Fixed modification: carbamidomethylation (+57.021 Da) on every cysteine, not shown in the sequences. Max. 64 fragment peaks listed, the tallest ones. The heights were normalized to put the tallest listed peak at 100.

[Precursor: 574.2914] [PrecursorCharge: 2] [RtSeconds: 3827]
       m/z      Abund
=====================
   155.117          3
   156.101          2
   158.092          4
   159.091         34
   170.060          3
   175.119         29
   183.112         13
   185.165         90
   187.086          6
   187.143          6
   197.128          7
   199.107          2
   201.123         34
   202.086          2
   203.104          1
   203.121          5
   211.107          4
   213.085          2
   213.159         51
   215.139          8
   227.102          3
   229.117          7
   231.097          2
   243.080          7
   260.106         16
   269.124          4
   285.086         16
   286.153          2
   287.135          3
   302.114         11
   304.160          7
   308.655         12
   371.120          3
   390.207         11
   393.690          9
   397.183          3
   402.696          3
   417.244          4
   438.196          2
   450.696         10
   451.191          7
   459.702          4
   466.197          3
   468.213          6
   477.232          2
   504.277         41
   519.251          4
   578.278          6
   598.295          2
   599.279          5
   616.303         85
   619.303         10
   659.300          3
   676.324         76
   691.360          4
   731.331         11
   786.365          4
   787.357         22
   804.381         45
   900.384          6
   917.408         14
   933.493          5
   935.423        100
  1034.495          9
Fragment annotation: 158.09 y1-17, 175.12 y1, 183.11 SL-18 internal, 185.17 a2, 201.12 SL internal, 213.16 b2, 260.11 MQ internal, 286.15 y2-18, 287.14 y2-17, 304.16 y2, 393.69 y7-18(2+), 402.70 y7(2+), 417.24 y3, 459.70 y8-17(2+), 468.21 y8(2+), 504.28 y4, 619.30 y5, 659.30 y6-17, 676.32 y6, 731.33 b7, 786.37 y7-18, 787.36 y7-17, 804.38 y7, 917.41 y8-18, 935.42 y8, 1034.50 y9
Suggested sequence: LVMQGDSLER (very strong)
Mass error: -1.8 ppm; Protein: Bifunctional protein GlmU (glmU, Q5LPQ1); Location: 142-151; Organism: Ruegeria pomeroyi; Precursor neutral mass: 1146.568 Da

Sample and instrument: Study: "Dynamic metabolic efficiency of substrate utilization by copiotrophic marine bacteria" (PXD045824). The study covers Alteromonas macleodii and Ruegeria pomeroyi DSS-3. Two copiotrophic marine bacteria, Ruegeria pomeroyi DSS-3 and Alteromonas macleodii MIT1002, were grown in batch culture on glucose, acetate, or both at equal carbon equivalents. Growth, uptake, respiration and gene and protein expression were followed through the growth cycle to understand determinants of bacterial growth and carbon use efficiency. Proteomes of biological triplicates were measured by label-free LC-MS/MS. Experimental condition: strain: DSS-3; material: cells; medium: acetate. Digestion protease: trypsin. Data acquired on Orbitrap Fusion.